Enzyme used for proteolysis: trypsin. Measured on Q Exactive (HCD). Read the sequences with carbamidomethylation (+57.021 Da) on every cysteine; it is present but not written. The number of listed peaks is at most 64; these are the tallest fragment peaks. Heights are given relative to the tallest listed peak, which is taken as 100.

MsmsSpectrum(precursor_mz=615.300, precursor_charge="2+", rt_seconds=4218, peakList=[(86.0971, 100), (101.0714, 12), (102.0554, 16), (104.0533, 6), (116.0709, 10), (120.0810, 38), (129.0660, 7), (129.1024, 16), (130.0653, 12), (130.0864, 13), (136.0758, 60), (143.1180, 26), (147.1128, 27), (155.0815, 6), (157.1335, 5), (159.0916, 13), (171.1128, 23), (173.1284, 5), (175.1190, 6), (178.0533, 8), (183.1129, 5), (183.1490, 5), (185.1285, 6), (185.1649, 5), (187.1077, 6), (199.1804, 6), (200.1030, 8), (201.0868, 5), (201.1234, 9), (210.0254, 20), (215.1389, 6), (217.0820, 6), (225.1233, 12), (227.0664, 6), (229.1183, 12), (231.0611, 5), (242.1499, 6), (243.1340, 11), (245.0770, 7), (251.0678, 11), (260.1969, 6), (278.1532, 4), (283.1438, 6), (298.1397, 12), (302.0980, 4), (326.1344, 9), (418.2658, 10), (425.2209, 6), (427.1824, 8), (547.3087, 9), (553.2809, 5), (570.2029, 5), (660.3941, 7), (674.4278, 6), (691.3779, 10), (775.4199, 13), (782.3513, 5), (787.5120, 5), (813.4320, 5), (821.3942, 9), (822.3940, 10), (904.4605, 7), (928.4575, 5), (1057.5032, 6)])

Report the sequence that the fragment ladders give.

For precursor m/z 615.300 and charge 2+: neutral mass 1228.585 Da.

y-ion ladder, read starting at the C-terminus, from H2O plus a proton (19.018):
y1 147.1128: +128.0950 = K
y2 260.1969: +113.0841 = L/I
y4 418.2658: +158.0689 = maybe A + S, or G + T; order not shown
y5 547.3087: +129.0429 = E
y6 660.3941: +113.0854 = L/I
y7 775.4199: +115.0258 = D
y8 904.4605: +129.0406 = E
From the final y ion to the whole peptide (MH+): 325.13 = an open gap

Reading from the N-terminal end, the b series starts at a proton (1.007):
b 227.0664: +226.0591 = an open gap
b 326.1344: +99.0680 = V
b 570.2029: +244.0685 = maybe D + E, or M(+15.99) + P; order not shown

Putting the steps together: (226.0591 Da)VEDLE(158.0689 Da)LK. This is not a full sequence. I and L are not distinguished.

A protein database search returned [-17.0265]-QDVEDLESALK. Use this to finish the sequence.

[-17.0265]-QD weighs 226.059, for the gap of 226.0591.
SA weighs 158.069, for the gap of 158.0689.
Total: 1228.582 Da calculated, 1228.585 Da from the precursor.

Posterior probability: 0.99
Interpreted peaks: y1 at 147.11; y2 at 260.20; y4 at 418.27; y5 at 547.31; y6 at 660.39; y7 at 775.42; y8 at 904.46; b2 at 227.07; b3 at 326.13; b5 at 570.20; y1-H2O at 129.10; y1-NH3 at 130.09; a3 at 298.14; L/I immonium at 86.10; Q immonium at 101.07; E immonium at 102.06